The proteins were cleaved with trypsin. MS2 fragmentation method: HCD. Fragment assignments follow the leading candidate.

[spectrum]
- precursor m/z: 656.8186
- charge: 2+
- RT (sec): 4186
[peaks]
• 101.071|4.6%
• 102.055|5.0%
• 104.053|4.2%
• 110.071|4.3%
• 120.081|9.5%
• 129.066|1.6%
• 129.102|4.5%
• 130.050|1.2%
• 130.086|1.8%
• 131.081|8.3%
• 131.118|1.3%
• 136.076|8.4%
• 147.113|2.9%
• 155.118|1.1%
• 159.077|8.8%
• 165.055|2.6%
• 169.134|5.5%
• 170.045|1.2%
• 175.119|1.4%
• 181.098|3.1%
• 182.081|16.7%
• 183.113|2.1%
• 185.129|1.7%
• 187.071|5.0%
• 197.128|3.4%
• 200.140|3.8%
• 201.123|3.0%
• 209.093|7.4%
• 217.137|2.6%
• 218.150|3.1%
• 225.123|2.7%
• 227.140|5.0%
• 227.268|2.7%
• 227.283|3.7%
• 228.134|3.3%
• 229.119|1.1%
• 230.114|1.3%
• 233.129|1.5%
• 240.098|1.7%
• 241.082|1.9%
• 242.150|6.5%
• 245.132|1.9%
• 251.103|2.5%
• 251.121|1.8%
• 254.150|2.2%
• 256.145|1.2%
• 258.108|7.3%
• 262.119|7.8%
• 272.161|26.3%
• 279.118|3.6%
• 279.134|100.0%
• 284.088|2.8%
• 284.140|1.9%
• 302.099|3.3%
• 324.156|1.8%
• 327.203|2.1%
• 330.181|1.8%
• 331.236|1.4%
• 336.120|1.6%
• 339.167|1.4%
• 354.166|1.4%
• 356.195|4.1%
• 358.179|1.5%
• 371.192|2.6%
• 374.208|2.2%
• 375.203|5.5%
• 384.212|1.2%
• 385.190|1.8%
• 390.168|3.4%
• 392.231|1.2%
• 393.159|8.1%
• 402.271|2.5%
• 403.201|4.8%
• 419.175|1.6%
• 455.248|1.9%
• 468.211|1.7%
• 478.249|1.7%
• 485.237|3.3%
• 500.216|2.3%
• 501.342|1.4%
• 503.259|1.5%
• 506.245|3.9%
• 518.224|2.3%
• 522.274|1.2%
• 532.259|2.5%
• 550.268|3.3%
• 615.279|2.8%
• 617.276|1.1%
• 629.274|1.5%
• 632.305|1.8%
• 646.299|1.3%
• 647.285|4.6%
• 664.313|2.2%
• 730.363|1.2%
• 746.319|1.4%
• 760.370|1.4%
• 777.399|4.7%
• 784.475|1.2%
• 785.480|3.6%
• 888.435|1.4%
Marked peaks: 182.081 y1; 279.134 y2; 159.077 b2; 272.161 b3; 403.201 b4; 550.268 b5; 664.313 b6; 777.399 b7; 390.168 y3-H2O; 518.224 y4-H2O; 254.150 b3-H2O; 385.190 b4-H2O; 532.259 b5-H2O; 646.299 b6-H2O; 647.285 b6-NH3; 760.370 b7-NH3; 888.435 b8-NH3; 131.081 a2; 375.203 a4; 522.274 a5; 185.129 int(AL); 200.140 int(NL-CO); 217.137 int(LM-CO); 228.134 int(NL); 230.114 int(QE-CO); 240.098 int(QE-H2O); 242.150 int(LQ); 245.132 int(LM); 251.121 int(MF-CO); 258.108 int(QE); 262.119 int(FN); 279.118 int(MF); 356.195 int(NLQ); 371.192 int(LQE); 393.159 int(MFN); 485.237 int(NLQE); 503.259 int(FNLQ); 506.245 int(LMFN); 101.071 immonium Q; 102.055 immonium E; 104.053 immonium M; 120.081 immonium F; 136.076 immonium Y
Putative IDs:
  SALMFNLQEPY (confidence 0.99)
Chemical formula: C60H89N13O18S
Error: +4.4 ppm
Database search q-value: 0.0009
Cleavage: one end was not made by the enzyme